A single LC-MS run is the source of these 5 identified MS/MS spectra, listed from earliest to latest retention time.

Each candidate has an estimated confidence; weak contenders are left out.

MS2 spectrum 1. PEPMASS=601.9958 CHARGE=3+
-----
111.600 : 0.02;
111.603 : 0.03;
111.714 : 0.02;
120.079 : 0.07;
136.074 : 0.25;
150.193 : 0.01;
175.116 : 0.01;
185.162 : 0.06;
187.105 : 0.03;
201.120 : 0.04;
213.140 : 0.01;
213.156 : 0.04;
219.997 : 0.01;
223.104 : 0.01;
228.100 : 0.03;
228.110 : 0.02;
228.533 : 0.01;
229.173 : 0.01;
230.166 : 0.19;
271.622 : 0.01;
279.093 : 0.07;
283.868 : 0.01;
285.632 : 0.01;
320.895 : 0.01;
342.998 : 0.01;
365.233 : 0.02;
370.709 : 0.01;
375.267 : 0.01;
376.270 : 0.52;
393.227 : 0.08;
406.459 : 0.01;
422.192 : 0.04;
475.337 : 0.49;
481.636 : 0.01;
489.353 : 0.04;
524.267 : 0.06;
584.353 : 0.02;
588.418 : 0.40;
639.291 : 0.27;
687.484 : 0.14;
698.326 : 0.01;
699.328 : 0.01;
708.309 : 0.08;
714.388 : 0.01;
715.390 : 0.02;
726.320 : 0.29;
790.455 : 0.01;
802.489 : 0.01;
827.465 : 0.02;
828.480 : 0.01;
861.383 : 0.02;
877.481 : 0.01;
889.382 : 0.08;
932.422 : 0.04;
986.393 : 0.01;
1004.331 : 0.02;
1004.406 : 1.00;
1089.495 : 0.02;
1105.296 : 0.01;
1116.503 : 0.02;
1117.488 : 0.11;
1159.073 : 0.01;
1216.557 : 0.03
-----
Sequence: (tmt)-YMDSYDIVLVK(tmt)
Estimated probability: 99%
Other possibilities: none found
Monoisotopic mass: 1802.9894 Da
Protein match: Cytosolic 5'-nucleotidase 3A (Nt5c3a, Q9D020)
Order not fixed by the main ion series: none
Explained peaks:
-----
111.600 : 0.02 (unassigned);
111.603 : 0.03 (unassigned);
111.714 : 0.02 (unassigned);
120.079 : 0.07 (unassigned);
136.074 : 0.25 (immonium Y);
150.193 : 0.01 (unassigned);
175.116 : 0.01 (unassigned);
185.162 : 0.06 (int(IV-CO));
187.105 : 0.03 (unassigned);
201.120 : 0.04 (unassigned);
213.140 : 0.01 (unassigned);
213.156 : 0.04 (int(IV));
219.997 : 0.01 (unassigned);
223.104 : 0.01 (unassigned);
228.100 : 0.03 (unassigned);
228.110 : 0.02 (unassigned);
228.533 : 0.01 (unassigned);
229.173 : 0.01 (unassigned);
230.166 : 0.19 (cleaved tag);
271.622 : 0.01 (unassigned);
279.093 : 0.07 (int(YD));
283.868 : 0.01 (unassigned);
285.632 : 0.01 (unassigned);
320.895 : 0.01 (unassigned);
342.998 : 0.01 (unassigned);
365.233 : 0.02 (a1);
370.709 : 0.01 (unassigned);
375.267 : 0.01 (unassigned);
376.270 : 0.52 (y1);
393.227 : 0.08 (b1);
406.459 : 0.01 (unassigned);
422.192 : 0.04 (unassigned);
475.337 : 0.49 (y2);
481.636 : 0.01 (unassigned);
489.353 : 0.04 (unassigned);
524.267 : 0.06 (b2);
584.353 : 0.02 (unassigned);
588.418 : 0.40 (y3);
639.291 : 0.27 (b3);
687.484 : 0.14 (y4);
698.326 : 0.01 (a4);
699.328 : 0.01 (unassigned);
708.309 : 0.08 (b4-H2O);
714.388 : 0.01 (unassigned);
715.390 : 0.02 (unassigned);
726.320 : 0.29 (b4);
790.455 : 0.01 (unassigned);
802.489 : 0.01 (unassigned);
827.465 : 0.02 (unassigned);
828.480 : 0.01 (unassigned);
861.383 : 0.02 (a5);
877.481 : 0.01 (unassigned);
889.382 : 0.08 (b5);
932.422 : 0.04 (unassigned);
986.393 : 0.01 (b6-H2O);
1004.331 : 0.02 (unassigned);
1004.406 : 1.00 (b6);
1089.495 : 0.02 (a7);
1105.296 : 0.01 (unassigned);
1116.503 : 0.02 (unassigned);
1117.488 : 0.11 (b7);
1159.073 : 0.01 (unassigned);
1216.557 : 0.03 (b8)
-----

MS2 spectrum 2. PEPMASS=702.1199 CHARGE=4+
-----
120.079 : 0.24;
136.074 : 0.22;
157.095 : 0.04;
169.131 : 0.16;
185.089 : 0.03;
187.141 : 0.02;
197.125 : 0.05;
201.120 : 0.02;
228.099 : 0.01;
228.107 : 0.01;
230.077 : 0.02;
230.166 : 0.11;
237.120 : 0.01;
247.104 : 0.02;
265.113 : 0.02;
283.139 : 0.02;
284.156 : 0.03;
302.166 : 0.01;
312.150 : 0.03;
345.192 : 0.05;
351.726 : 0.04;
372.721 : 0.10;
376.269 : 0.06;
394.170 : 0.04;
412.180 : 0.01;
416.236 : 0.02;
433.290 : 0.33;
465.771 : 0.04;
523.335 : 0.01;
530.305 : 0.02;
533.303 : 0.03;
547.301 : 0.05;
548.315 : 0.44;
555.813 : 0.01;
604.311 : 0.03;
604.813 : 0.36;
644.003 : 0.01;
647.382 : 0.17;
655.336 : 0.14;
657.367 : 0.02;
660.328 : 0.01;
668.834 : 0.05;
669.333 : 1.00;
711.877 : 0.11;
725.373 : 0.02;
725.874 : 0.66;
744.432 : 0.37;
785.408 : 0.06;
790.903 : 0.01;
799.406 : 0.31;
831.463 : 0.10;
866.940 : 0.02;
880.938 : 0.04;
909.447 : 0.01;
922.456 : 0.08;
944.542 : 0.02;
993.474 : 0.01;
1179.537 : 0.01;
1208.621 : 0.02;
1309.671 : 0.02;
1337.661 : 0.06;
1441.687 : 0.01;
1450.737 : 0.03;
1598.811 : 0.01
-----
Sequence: (tmt)-DK(tmt)PMYDEIFYTLSPVDGK(tmt)
Estimated probability: 99%
Other possibilities: none found
Monoisotopic mass: 2804.4915 Da
Protein match: EH domain-containing protein 3 (Ehd3, Q9QXY6)
Order not fixed by the main ion series: P3-M4
Explained peaks:
-----
120.079 : 0.24 (immonium F);
136.074 : 0.22 (immonium Y);
157.095 : 0.04 (int(SP-CO));
169.131 : 0.16 (int(PV-CO));
185.089 : 0.03 (int(SP));
187.141 : 0.02 (unassigned);
197.125 : 0.05 (int(PV));
201.120 : 0.02 (int(LS));
228.099 : 0.01 (unassigned);
228.107 : 0.01 (unassigned);
230.077 : 0.02 (unassigned);
230.166 : 0.11 (cleaved tag);
237.120 : 0.01 (int(YT-CO));
247.104 : 0.02 (int(YT-H2O));
265.113 : 0.02 (int(YT));
283.139 : 0.02 (unassigned);
284.156 : 0.03 (int(SPV));
302.166 : 0.01 (int(TLS));
312.150 : 0.03 (int(PVD));
345.192 : 0.05 (b1);
351.726 : 0.04 (b2^2);
372.721 : 0.10 (y5^2);
376.269 : 0.06 (y1);
394.170 : 0.04 (int(FYT-H2O));
412.180 : 0.01 (int(FYT));
416.236 : 0.02 (y6^2);
433.290 : 0.33 (y2);
465.771 : 0.04 (b4^2);
523.335 : 0.01 (unassigned);
530.305 : 0.02 (y3-H2O);
533.303 : 0.03 (unassigned);
547.301 : 0.05 (b5^2);
548.315 : 0.44 (y3);
555.813 : 0.01 (unassigned);
604.311 : 0.03 (unassigned);
604.813 : 0.36 (b6^2);
644.003 : 0.01 (unassigned);
647.382 : 0.17 (y4);
655.336 : 0.14 (unassigned);
657.367 : 0.02 (unassigned);
660.328 : 0.01 (b7-H2O^2);
668.834 : 0.05 (unassigned);
669.333 : 1.00 (b7^2);
711.877 : 0.11 (unassigned);
725.373 : 0.02 (unassigned);
725.874 : 0.66 (b8^2);
744.432 : 0.37 (y5);
785.408 : 0.06 (unassigned);
790.903 : 0.01 (unassigned);
799.406 : 0.31 (b9^2);
831.463 : 0.10 (y6);
866.940 : 0.02 (unassigned);
880.938 : 0.04 (b10^2);
909.447 : 0.01 (unassigned);
922.456 : 0.08 (b11-H2O^2);
944.542 : 0.02 (y7);
993.474 : 0.01 (unassigned);
1179.537 : 0.01 (unassigned);
1208.621 : 0.02 (b6);
1309.671 : 0.02 (a7);
1337.661 : 0.06 (b7);
1441.687 : 0.01 (unassigned);
1450.737 : 0.03 (b8);
1598.811 : 0.01 (unassigned)
-----

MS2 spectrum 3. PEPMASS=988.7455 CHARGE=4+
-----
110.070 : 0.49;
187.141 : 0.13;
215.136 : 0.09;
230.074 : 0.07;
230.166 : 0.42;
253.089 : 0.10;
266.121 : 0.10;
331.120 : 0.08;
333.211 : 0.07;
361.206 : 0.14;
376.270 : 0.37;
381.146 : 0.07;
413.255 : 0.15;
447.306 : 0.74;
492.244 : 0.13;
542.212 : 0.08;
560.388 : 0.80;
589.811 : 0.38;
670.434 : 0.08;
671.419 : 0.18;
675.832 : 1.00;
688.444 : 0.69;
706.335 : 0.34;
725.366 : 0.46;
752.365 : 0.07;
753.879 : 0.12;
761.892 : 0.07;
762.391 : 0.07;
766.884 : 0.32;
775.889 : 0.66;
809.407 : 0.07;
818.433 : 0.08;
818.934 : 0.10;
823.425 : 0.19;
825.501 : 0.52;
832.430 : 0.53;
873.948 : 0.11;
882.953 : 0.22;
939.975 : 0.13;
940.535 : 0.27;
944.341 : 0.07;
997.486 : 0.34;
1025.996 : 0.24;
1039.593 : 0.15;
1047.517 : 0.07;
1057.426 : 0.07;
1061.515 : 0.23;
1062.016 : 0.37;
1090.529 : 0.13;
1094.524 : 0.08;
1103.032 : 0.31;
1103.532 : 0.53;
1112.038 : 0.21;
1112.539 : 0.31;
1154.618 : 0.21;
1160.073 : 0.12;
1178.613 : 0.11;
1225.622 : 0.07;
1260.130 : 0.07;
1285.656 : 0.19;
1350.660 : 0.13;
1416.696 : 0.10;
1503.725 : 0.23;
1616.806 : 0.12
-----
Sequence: (tmt)-MMVDK(tmt)DGDVTITNDGATILSMMDVDHQIAK(tmt)
Estimated probability: 99%
Other possibilities: none found
Monoisotopic mass: 3951.0070 Da
Protein match: T-complex protein 1 subunit epsilon (Cct5, P80316)
Order not fixed by the main ion series: V3-D4, K5-D6, G7-D8, V24-D25
Explained peaks:
-----
110.070 : 0.49 (immonium H);
187.141 : 0.13 (int(TI-CO));
215.136 : 0.09 (int(TI));
230.074 : 0.07 (int(ND));
230.166 : 0.42 (cleaved tag);
253.089 : 0.10 (int(DH));
266.121 : 0.10 (int(HQ));
331.120 : 0.08 (int(TND));
333.211 : 0.07 (a1);
361.206 : 0.14 (b1);
376.270 : 0.37 (y1);
381.146 : 0.07 (int(DHQ));
413.255 : 0.15 (y5^2);
447.306 : 0.74 (y2);
492.244 : 0.13 (b2);
542.212 : 0.08 (unassigned);
560.388 : 0.80 (y3);
589.811 : 0.38 (b6^2);
670.434 : 0.08 (y4-H2O);
671.419 : 0.18 (y4-NH3);
675.832 : 1.00 (b8^2);
688.444 : 0.69 (y4);
706.335 : 0.34 (b4);
725.366 : 0.46 (b9^2);
752.365 : 0.07 (y11^2);
753.879 : 0.12 (unassigned);
761.892 : 0.07 (unassigned);
762.391 : 0.07 (unassigned);
766.884 : 0.32 (b10-H2O^2);
775.889 : 0.66 (b10^2);
809.407 : 0.07 (unassigned);
818.433 : 0.08 (unassigned);
818.934 : 0.10 (unassigned);
823.425 : 0.19 (b11-H2O^2);
825.501 : 0.52 (y5);
832.430 : 0.53 (b11^2);
873.948 : 0.11 (b12-H2O^2);
882.953 : 0.22 (b12^2);
939.975 : 0.13 (b13^2);
940.535 : 0.27 (unassigned);
944.341 : 0.07 (unassigned);
997.486 : 0.34 (b14^2);
1025.996 : 0.24 (b15^2);
1039.593 : 0.15 (y7);
1047.517 : 0.07 (unassigned);
1057.426 : 0.07 (unassigned);
1061.515 : 0.23 (b16^2);
1062.016 : 0.37 (b16^2+i);
1090.529 : 0.13 (unassigned);
1094.524 : 0.08 (y18^2);
1103.032 : 0.31 (b17-H2O^2);
1103.532 : 0.53 (b17-NH3^2);
1112.038 : 0.21 (b17^2);
1112.539 : 0.31 (b17^2+i);
1154.618 : 0.21 (y8);
1160.073 : 0.12 (b18-NH3^2);
1178.613 : 0.11 (b6);
1225.622 : 0.07 (unassigned);
1260.130 : 0.07 (b20-NH3^2);
1285.656 : 0.19 (y9);
1350.660 : 0.13 (b8);
1416.696 : 0.10 (y10);
1503.725 : 0.23 (y11);
1616.806 : 0.12 (y12)
-----

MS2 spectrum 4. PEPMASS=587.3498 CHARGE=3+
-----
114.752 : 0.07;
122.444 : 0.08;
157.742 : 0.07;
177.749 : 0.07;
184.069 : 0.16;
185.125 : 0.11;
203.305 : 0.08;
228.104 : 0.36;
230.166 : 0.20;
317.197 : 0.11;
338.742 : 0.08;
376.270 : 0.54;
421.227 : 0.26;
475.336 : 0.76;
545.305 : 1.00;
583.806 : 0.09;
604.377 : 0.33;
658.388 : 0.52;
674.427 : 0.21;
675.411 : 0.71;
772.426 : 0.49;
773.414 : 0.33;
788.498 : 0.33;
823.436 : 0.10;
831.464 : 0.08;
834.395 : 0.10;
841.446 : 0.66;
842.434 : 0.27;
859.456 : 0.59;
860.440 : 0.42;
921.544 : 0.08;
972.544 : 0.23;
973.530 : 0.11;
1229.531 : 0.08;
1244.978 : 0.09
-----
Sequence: (tmt)-SLNLDSIIAEVK(tmt)
Estimated probability: 99%
Other possibilities: none found
Monoisotopic mass: 1759.0497 Da
Protein match: Keratin 90 (Krt90, E9Q1Z0)
Order not fixed by the main ion series: L2-D5
Explained peaks:
-----
114.752 : 0.07 (unassigned);
122.444 : 0.08 (unassigned);
157.742 : 0.07 (unassigned);
177.749 : 0.07 (unassigned);
184.069 : 0.16 (unassigned);
185.125 : 0.11 (int(IA));
203.305 : 0.08 (unassigned);
228.104 : 0.36 (unassigned);
230.166 : 0.20 (cleaved tag);
317.197 : 0.11 (b1);
338.742 : 0.08 (unassigned);
376.270 : 0.54 (y1);
421.227 : 0.26 (unassigned);
475.336 : 0.76 (y2);
545.305 : 1.00 (unassigned);
583.806 : 0.09 (unassigned);
604.377 : 0.33 (y3);
658.388 : 0.52 (y4-NH3);
674.427 : 0.21 (unassigned);
675.411 : 0.71 (y4);
772.426 : 0.49 (b5);
773.414 : 0.33 (unassigned);
788.498 : 0.33 (y5);
823.436 : 0.10 (unassigned);
831.464 : 0.08 (a6);
834.395 : 0.10 (unassigned);
841.446 : 0.66 (b6-H2O);
842.434 : 0.27 (b6-NH3);
859.456 : 0.59 (b6);
860.440 : 0.42 (unassigned);
921.544 : 0.08 (unassigned);
972.544 : 0.23 (b7);
973.530 : 0.11 (unassigned);
1229.531 : 0.08 (unassigned);
1244.978 : 0.09 (unassigned)
-----

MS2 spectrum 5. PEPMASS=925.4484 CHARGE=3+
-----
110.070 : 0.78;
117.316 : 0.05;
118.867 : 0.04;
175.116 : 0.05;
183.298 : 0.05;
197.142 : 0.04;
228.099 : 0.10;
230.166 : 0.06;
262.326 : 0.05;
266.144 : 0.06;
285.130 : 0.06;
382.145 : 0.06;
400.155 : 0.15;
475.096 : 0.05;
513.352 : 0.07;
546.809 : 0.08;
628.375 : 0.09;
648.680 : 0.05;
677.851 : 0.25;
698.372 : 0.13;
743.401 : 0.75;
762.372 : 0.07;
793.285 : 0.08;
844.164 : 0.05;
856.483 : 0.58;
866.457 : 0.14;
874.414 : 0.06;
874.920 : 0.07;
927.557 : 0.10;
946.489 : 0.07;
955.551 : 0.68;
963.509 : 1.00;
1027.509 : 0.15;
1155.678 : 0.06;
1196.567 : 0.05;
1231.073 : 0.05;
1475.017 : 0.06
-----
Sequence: (tmt)-LGIDDLVHFDFMDPPAPETLM(ox)R
Estimated probability: 90%
Other possibilities: none found
Monoisotopic mass: 2773.3658 Da
Protein match: ATP-dependent RNA helicase DHX15 (Dhx15, O35286)
Order not fixed by the main ion series: L1-I3, F9-D10, F11-D13, P14-A16, P17-M21
Explained peaks:
-----
110.070 : 0.78 (immonium H);
117.316 : 0.05 (unassigned);
118.867 : 0.04 (unassigned);
175.116 : 0.05 (y1);
183.298 : 0.05 (unassigned);
197.142 : 0.04 (unassigned);
228.099 : 0.10 (unassigned);
230.166 : 0.06 (cleaved tag);
262.326 : 0.05 (unassigned);
266.144 : 0.06 (int(PPA));
285.130 : 0.06 (int(HF));
382.145 : 0.06 (unassigned);
400.155 : 0.15 (int(HFD));
475.096 : 0.05 (unassigned);
513.352 : 0.07 (b3);
546.809 : 0.08 (b8^2);
628.375 : 0.09 (b4);
648.680 : 0.05 (unassigned);
677.851 : 0.25 (b10^2);
698.372 : 0.13 (y6-CH4SO);
743.401 : 0.75 (b5);
762.372 : 0.07 (y6);
793.285 : 0.08 (unassigned);
844.164 : 0.05 (unassigned);
856.483 : 0.58 (b6);
866.457 : 0.14 (y8-CH4SO);
874.414 : 0.06 (b13^2);
874.920 : 0.07 (b13^2+i);
927.557 : 0.10 (a7);
946.489 : 0.07 (unassigned);
955.551 : 0.68 (b7);
963.509 : 1.00 (y9-CH4SO);
1027.509 : 0.15 (y9);
1155.678 : 0.06 (unassigned);
1196.567 : 0.05 (unassigned);
1231.073 : 0.05 (unassigned);
1475.017 : 0.06 (unassigned)
-----

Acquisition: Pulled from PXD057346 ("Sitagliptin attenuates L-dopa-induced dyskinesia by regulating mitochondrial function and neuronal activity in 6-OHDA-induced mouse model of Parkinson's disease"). Organism(s): Mus musculus. Recorded for this sample: run type: fraction series; material: striatum; mixed conditions: vehicle + L-dopa and sitagliptin + L-dopa; fraction: fraction 05. Peptides were produced with trypsin as the protease. The fragmentation method was HCD, and the measurements were made on Orbitrap Exploris 240.